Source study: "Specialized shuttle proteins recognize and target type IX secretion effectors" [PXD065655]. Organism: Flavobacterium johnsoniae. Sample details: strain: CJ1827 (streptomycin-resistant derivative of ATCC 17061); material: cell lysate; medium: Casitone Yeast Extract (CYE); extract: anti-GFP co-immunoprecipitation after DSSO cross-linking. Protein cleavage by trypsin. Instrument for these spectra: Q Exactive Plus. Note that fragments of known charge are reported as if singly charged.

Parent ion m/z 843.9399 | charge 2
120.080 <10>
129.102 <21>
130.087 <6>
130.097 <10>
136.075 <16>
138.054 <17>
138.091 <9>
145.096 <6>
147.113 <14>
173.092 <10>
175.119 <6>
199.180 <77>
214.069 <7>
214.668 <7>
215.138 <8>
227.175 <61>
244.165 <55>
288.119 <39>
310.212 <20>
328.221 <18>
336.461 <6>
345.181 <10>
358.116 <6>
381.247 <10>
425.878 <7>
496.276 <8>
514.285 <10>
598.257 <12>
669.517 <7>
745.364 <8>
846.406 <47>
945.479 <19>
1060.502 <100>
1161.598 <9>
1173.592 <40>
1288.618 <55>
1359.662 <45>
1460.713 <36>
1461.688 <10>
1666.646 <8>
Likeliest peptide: LLTADIDVTNNSWPK
Confidence in the match: confident, 99%
Modified residues: none | Calculated mass: 1685.8625 Da | Bond coverage: 10 of 14 | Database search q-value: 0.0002 | Neutral mass: 1685.865 Da | Order not fixed by the main ion series: N10-W13
Ions assigned:
* 129.102 = y1-H2O
* 130.087 = y1-NH3
* 145.096 = TA-CO internal
* 147.113 = y1
* 173.092 = TA internal
* 199.180 = a2
* 215.138 = LT internal
* 227.175 = b2
* 244.165 = y2
* 288.119 = TAD internal
* 310.212 = b3-H2O
* 328.221 = b3
* 381.247 = b4-H2O
* 496.276 = b5-H2O
* 514.285 = b5
* 745.364 = y6
* 846.406 = y7
* 945.479 = y8
* 1060.502 = y9
* 1173.592 = y10
* 1288.618 = y11
* 1359.662 = y12
* 1460.713 = y13